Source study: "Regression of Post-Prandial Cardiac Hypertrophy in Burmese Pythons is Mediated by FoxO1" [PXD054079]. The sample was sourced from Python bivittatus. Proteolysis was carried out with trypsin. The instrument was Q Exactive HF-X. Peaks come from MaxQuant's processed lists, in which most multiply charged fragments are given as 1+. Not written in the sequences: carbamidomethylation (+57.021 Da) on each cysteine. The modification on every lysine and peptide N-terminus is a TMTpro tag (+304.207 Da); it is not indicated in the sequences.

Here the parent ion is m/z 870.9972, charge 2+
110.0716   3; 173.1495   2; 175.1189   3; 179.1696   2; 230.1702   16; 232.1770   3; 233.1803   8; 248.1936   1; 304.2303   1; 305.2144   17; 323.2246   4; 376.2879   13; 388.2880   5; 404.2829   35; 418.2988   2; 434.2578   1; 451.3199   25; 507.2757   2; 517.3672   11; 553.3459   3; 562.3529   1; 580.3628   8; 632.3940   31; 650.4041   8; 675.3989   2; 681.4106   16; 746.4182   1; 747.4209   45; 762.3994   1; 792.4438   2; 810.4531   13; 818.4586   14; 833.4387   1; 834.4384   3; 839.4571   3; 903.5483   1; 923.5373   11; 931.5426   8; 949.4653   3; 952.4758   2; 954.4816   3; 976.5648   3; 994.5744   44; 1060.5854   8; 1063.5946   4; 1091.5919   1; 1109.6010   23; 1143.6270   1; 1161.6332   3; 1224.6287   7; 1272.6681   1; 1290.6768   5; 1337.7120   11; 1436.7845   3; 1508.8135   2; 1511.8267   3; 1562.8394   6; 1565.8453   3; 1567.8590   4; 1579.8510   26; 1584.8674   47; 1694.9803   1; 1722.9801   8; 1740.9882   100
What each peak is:
305.2144,cleaved tag
376.2879,a1
404.2829,b1
451.3199,y1
517.3672,b2
562.3529,y2-H2O
580.3628,y2
632.3940,b3
681.4106,y3
747.4209,b4
792.4438,y4-H2O
810.4531,y4
818.4586,b5
903.5483,a6
923.5373,y5
931.5426,b6
976.5648,y6-H2O
994.5744,y6
1060.5854,b7
1091.5919,y7-H2O
1109.6010,y7
1143.6270,b8-H2O
1161.6332,b8
1224.6287,y8
1272.6681,b9-H2O
1290.6768,b9
1337.7120,y9
1740.9882,parent
Putative peptide: VLDN[+0.9840]AIETEK, probability 99%
Modified residues: deamidation on N4
Elemental formula: C64[13C]14H131N13[15N]4O26
Calculated monoisotopic mass: 1739.9802 Da
Bonds covered: 9 of 9
Species: Python bivittatus
Observed mass: 1739.980 Da
Order not fixed by the main ion series: none